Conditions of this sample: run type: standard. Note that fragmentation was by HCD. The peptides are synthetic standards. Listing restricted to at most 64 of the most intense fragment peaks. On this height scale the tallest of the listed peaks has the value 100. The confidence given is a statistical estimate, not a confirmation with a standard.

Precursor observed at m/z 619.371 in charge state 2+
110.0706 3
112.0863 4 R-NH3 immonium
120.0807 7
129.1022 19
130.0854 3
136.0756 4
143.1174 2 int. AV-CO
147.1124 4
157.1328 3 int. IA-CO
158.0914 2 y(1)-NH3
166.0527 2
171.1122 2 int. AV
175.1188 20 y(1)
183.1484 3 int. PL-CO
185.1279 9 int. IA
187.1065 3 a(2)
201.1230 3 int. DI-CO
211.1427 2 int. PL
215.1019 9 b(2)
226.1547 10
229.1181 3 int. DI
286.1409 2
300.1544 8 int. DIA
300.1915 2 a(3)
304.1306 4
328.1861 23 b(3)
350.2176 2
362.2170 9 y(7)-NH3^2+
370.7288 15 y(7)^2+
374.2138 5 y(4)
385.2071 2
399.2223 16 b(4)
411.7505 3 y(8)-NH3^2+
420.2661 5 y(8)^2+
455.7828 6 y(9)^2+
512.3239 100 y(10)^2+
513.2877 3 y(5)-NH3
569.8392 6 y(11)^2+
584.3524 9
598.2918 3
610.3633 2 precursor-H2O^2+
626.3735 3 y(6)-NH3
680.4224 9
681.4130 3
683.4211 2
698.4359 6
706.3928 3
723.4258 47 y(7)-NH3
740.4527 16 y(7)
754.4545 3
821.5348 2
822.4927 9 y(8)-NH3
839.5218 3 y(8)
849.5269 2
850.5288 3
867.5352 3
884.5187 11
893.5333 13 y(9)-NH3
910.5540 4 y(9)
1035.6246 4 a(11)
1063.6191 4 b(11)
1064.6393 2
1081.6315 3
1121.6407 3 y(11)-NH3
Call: VDIAVPLRAGAR (almost certain, 99%)
Modified residues: none | Molecular formula: C54H96N18O15 | Calculated mass: 1236.7303 Da | Explained intensity: 74% | Backbone bonds with an ion: 7 of 11 | Order taken from the database: P6-R8, A9-A11